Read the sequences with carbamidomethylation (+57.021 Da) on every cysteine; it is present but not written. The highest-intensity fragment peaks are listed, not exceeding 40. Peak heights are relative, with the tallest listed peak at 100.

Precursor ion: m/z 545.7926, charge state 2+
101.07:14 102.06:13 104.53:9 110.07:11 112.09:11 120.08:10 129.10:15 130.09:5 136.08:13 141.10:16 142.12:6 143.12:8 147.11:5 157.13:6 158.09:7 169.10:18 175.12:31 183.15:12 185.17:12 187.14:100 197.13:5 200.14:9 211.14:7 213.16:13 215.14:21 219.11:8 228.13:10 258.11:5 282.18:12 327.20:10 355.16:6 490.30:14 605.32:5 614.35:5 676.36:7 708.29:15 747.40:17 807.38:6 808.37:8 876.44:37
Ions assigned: y(1) (175.12); y(4) (490.30); y(5) (605.32); y(6) (676.36); y(7) (747.40); y(8) (876.44); b(2) (215.14); y(1)-NH3 (158.09); b(2)-H2O (197.13); a(2) (187.14); internal AAD (258.11); imm. E (102.06); imm. R-NH3 (112.09)
Call: TIEAADLTTR (99%)
Modifications: none
Molecular formula: C45H79N13O18
Calculated monoisotopic mass: 1089.5666 Da
Precursor mass error: +3.7 ppm
Share of listed intensity explained: 50%
Protein match: Flagella basal body P-ring formation protein FlgA (flgA, A0ABR4RES9)
Location: 181-190
Taxon: Bordetella bronchiseptica
Observed mass: 1089.571 Da
Order not fixed by the main ion series: T1-I2, L7-T9

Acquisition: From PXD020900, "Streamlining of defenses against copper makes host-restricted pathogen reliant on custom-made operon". Taxonomy: Bordetella bronchiseptica. French press lysis; ultracentrifugation into soluble and insoluble fractions; short SDS-PAGE stacking, one gel slice per sample, in-gel trypsin digestion; nanoLC C18 500 mm, 170 min gradient; Q Exactive HCD top-15 DDA. Digest: trypsin. MS/MS acquired on Q Exactive.